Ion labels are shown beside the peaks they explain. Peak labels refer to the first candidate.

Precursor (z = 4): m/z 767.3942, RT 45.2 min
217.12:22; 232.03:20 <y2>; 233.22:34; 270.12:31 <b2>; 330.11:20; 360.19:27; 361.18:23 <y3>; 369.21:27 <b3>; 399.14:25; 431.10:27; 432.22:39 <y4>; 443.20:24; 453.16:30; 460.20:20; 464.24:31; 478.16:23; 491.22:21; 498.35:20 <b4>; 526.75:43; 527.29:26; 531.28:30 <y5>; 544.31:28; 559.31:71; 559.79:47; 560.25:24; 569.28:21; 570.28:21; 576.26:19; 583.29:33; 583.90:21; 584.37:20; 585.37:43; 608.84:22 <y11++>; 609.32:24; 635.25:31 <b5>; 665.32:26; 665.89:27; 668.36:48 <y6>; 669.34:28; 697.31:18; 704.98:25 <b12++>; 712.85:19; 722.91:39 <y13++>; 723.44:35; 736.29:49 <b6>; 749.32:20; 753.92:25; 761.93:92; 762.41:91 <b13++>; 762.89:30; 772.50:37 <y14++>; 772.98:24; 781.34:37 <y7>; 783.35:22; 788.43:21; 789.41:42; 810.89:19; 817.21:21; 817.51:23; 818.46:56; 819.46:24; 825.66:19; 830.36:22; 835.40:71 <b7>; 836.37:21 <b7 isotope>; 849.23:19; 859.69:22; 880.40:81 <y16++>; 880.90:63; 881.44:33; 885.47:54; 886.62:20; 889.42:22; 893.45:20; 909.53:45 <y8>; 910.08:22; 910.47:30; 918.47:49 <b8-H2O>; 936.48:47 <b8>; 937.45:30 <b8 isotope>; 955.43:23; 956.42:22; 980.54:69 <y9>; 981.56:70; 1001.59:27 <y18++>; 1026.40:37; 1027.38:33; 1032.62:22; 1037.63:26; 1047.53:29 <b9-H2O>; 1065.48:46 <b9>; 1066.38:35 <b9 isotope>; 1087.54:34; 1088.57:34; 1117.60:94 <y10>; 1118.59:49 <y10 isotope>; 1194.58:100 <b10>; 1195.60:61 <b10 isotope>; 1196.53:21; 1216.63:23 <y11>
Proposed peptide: [Formyl]-LQVEHTVTEEITDVDLVHAQIHVAEGR (probable)
Mods: formylation on the N-terminus
Calculated mass: 3065.5418 Da
Precursor error: +1.9 ppm
Share of listed intensity explained: 42%
Cleavages seen: 23 of 26
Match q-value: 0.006
Protein match: Pyruvate carboxylase, mitochondrial (PC, P11498)
Position in protein: 329-355
Organism: Homo sapiens
Observed mass: 3065.548 Da
Order taken from the database: L1-Q2, D15-L16, G26-R27

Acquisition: Sample species: Homo sapiens. Recorded for this sample: strain: HEK293A; material: cells; genotype: co-transfected NTD-RRP1B and CTD-PP1g split TurboID; treatment: biotin labeling; time: 4 h biotin labeling; extract: streptavidin affinity purification, on-bead digestion. Cleaved with trypsin. The fragmentation method was HCD, and the measurements were made on LTQ Orbitrap. Low-resolution MS/MS; allow 0.5 m/z on fragment masses.